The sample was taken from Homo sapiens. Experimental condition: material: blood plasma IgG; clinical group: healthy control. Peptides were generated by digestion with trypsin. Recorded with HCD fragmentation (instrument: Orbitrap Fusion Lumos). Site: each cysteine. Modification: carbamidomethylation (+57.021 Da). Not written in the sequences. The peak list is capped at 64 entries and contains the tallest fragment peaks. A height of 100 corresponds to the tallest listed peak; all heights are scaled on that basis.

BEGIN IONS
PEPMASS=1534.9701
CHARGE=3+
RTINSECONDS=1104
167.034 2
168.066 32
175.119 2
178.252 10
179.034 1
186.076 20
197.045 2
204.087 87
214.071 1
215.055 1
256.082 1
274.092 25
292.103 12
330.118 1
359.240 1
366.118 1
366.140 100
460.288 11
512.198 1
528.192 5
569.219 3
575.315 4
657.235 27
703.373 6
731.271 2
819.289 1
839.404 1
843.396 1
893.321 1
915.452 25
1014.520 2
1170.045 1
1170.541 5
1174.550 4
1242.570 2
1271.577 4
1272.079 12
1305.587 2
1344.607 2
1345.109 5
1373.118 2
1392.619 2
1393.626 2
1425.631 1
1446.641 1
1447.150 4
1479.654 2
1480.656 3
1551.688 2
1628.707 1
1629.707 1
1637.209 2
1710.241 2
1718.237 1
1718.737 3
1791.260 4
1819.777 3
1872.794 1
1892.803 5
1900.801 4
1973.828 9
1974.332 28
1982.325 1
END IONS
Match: GLTFQQN(+2262.81)ASSMCVPDQDTAIR via the M+1 peak - 0.90
Modified residues: an N-glycan of composition HexNAc5Hex5Fuc1NeuAc1 on N7 | Formula: C183H297N35O97S2 | Matched intensity: 79%
Peaks accounted for:
m/z 175.12: y1 +R
m/z 359.24: y3 +AI
m/z 460.29: y4 +T
m/z 575.32: y5 +D
m/z 703.37: y6 +Q
m/z 915.45: y8 +PD
m/z 1014.52: y9 +V
m/z 1174.55: y10 +C
m/z 1305.59: y11 +M
m/z 1392.62: y12 +S
m/z 1479.65: y13 +S
m/z 843.40: b8-NH3
m/z 168.07: HexNAc-2H2O oxonium
m/z 186.08: HexNAc-H2O oxonium
m/z 204.09: HexNAc oxonium
m/z 274.09: NeuAc-H2O oxonium
m/z 292.10: NeuAc oxonium
m/z 366.14: HexHexNAc oxonium
m/z 512.20: HexHexNAcFuc oxonium
m/z 528.19: Hex2HexNAc oxonium
m/z 657.24: HexHexNAcNeuAc oxonium
m/z 1170.05: Y0++
m/z 1271.58: Y1++
m/z 1344.61: Y1+Fuc++
m/z 1373.12: Y2++
m/z 1170.54: Y0++ iso1
m/z 1272.08: Y1++ iso1
m/z 1345.11: Y1+Fuc++ iso1
m/z 1393.63: y12 iso1
m/z 1480.66: y13 iso1